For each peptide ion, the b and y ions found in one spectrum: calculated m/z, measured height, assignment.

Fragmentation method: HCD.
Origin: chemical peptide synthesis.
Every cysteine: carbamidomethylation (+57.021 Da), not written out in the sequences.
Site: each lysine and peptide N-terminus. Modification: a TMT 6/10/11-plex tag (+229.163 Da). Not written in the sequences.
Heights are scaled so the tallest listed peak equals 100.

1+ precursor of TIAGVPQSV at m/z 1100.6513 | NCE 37
331.218	28	b1
333.177	1	y3
430.230	6	y4
444.302	23	b2
515.339	32	b3
572.361	100	b4
671.429	21	b5

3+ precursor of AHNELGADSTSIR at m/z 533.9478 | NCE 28
175.119	3	y1
219.637	1	b2^2
276.658	22	b3^2
301.207	1	b1
341.180	100	b4^2
397.722	31	b5^2
426.232	23	b6^2
438.266	12	b2
460.246	2	y9^2
461.751	6	b7^2
476.283	4	y4
519.264	7	b8^2
552.309	3	b3
562.780	1	b9^2
563.315	11	y5
678.342	14	y6
681.352	8	b4
749.379	10	y7
794.436	1	b5
806.400	53	y8
919.484	14	y9
1048.527	2	y10

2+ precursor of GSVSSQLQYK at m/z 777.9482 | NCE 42
287.192	39	b1
374.224	100	b2
376.276	78	y1
473.292	56	b3
539.339	64	y2
560.324	52	b4
647.356	42	b5
667.398	31	y3
775.415	84	b6
780.482	19	y4
888.499	28	b7
908.540	4	y5
995.572	6	y6
1016.557	19	b8
1082.604	7	y7
1179.621	4	b9
1181.673	2	y8

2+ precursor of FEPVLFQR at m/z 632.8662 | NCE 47
175.119	100	y1
303.178	15	y2
377.239	59	b1
450.246	11	y3
506.281	88	b2
563.330	7	y4
603.334	34	b3
662.398	2	y5
702.402	37	b4
759.451	25	y6
815.486	9	b5
888.494	3	y7

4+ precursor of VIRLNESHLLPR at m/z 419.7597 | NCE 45
175.119	100	y1
193.132	2	y3^2
272.172	78	y2
299.716	23	b3^2
318.203	3	y5^2
329.239	44	b1
356.258	3	b4^2
385.256	38	y3
413.279	24	b5^2
442.323	23	b2
477.800	23	b6^2
498.340	43	y4
521.316	12	b7^2
589.846	2	b8^2
635.399	5	y5
711.508	2	b4
722.431	2	y6
825.551	3	b5
954.593	6	b6
1041.625	4	b7